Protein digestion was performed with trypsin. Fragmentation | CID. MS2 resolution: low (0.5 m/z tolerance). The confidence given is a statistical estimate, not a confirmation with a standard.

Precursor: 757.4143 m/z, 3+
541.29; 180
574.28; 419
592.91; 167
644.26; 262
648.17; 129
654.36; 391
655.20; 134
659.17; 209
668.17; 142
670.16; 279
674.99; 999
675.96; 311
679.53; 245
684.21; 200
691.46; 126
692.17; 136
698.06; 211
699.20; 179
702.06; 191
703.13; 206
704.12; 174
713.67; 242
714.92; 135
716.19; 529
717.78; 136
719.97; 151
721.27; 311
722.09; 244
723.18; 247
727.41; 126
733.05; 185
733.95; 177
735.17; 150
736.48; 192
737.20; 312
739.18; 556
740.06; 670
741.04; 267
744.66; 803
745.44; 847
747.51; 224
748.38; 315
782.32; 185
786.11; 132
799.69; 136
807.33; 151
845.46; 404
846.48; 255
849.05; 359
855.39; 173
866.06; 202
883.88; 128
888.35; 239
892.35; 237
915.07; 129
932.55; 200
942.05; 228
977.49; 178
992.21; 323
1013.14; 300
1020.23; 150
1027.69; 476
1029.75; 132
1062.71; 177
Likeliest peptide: LTNIVLQQLEDASGDVSGLAVK
Reliability: 90%
Also possible: n/a
Modifications: none | Formula: C98H168N26O35 | Monoisotopic mass: 2269.2165 Da | Precursor error: +2.0 ppm | Share of listed intensity explained: 24% | Bonds covered: 10 of 21 | Order taken from the database: L1-I4, Q8-A12, G14-V16, S17-L19
Labelled peaks:
ion	m/z
y6	574.28
y9	845.46
y10	932.55
y15^2	744.66
y18^2	915.07
b5	541.29
b6	654.36
b7	782.32
b16^2	849.05
b19^2	977.49
b20^2	1013.14
b21^2	1062.71
b6 iso1	655.20
y9 iso1	846.48